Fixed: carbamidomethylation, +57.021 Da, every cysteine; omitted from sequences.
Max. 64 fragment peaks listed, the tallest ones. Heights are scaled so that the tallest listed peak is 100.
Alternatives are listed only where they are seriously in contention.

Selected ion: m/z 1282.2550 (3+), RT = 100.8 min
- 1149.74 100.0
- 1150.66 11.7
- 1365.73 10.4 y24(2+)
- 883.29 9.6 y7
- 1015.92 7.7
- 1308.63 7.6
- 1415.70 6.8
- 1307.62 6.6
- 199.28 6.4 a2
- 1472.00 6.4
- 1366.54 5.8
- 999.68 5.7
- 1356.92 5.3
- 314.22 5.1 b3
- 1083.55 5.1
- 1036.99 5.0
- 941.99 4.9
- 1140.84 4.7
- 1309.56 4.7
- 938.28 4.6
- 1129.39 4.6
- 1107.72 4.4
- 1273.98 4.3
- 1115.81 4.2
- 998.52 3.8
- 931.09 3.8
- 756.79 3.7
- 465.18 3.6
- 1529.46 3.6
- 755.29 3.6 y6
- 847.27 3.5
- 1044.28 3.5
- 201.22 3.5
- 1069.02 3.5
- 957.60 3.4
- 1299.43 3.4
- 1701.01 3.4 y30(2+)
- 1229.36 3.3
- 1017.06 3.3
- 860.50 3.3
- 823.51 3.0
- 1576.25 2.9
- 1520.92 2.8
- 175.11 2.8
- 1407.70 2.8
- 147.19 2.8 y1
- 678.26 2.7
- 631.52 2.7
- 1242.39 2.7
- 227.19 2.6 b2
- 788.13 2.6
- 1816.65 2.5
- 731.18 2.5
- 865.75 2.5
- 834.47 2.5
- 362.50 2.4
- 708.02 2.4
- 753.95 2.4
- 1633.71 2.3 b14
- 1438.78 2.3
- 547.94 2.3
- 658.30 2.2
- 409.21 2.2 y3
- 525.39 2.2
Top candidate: LISMSEQNLVDCSRPQGNQGCNGGLMDQAFQYVK (confidence 0.50) / LISMSEQNLVDCSRPQGNQGCNGGIMDQAFQYVK (confidence 0.50)
I/L variants: identical fragment masses.
Neutral mass: 3843.743 Da

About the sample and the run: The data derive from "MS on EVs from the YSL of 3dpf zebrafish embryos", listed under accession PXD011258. Sampled organism(s): Danio rerio. The study characterises extracellular vesicles (exosomes) in zebrafish using CD63-pHluorin as a marker. EVs from cultured zebrafish fibroblasts were profiled first. Then EVs from dissociated 3 dpf embryos expressing CD63-pHluorin in the yolk syncytial layer were enriched by GFP-trap and compared with a background pull-down from non-expressing control embryos. Sample details: material: extracellular vesicles. Digestion: trypsin. The measurements used LTQ Orbitrap as the mass spectrometer and HCD for fragmentation. Low-resolution MS/MS; allow 0.5 m/z on fragment masses.